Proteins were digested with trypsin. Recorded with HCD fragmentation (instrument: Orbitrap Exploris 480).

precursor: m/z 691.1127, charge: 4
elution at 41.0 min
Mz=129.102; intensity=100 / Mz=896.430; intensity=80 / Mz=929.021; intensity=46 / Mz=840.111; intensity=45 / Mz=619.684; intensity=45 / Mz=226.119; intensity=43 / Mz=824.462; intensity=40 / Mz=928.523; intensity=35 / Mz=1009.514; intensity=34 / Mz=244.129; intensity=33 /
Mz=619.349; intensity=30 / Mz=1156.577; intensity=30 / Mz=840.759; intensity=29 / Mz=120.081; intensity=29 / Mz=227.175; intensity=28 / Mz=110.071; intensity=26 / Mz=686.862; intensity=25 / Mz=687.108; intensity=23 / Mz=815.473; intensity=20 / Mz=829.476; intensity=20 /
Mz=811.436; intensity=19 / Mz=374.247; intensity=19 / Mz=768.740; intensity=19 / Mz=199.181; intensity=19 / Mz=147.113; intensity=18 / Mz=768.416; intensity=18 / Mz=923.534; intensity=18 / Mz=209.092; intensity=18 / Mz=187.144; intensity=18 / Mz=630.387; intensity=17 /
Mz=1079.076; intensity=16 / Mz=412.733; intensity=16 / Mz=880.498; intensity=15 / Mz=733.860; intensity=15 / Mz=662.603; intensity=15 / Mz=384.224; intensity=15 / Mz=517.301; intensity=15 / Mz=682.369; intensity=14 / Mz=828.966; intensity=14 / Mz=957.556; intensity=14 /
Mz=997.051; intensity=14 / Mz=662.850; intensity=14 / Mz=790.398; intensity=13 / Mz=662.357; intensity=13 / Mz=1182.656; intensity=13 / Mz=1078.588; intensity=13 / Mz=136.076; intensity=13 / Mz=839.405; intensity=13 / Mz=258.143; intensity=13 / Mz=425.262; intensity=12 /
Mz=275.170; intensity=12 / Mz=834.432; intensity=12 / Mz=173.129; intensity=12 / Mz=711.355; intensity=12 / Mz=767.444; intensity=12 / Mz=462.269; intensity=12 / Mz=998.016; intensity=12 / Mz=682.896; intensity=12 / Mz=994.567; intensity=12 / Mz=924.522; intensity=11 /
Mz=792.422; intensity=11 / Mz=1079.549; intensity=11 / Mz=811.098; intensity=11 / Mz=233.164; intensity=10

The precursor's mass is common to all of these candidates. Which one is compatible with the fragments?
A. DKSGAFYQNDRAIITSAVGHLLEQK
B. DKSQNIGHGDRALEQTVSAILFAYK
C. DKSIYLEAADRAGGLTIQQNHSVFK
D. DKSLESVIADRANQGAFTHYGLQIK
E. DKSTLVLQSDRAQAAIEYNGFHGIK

A (DKSGAFYQNDRAIITSAVGHLLEQK). Per candidate, the matched b and y ions number 22 for A, 5 for B, 5 for C, 4 for D and 5 for E.

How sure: 99%
Peaks accounted for: y1 147.113, y2 275.170, y4 517.301, y5 630.387, y6 767.444, y6^2 384.224, y7 824.462, y7^2 412.733, y8 923.534, y8^2 462.269, y9 994.567, y11 1182.656, y18^2 997.051, y19^2 1078.588, y20^3 768.416, y22^3 811.098, y23^3 840.111, y24^4 662.357, b2 244.129, b13^2 733.860, b14^2 790.398, b19^2 998.016, b20^3 711.355, y1-18 129.102, y2-17 258.143, b2-18 226.119, precursor-17^4 686.862, imm H 110.071, imm F 120.081, imm Y 136.076, y24^4+i 662.603, y24^4+2i 662.850, precursor-17^4+i 687.108, y22^3+i 811.436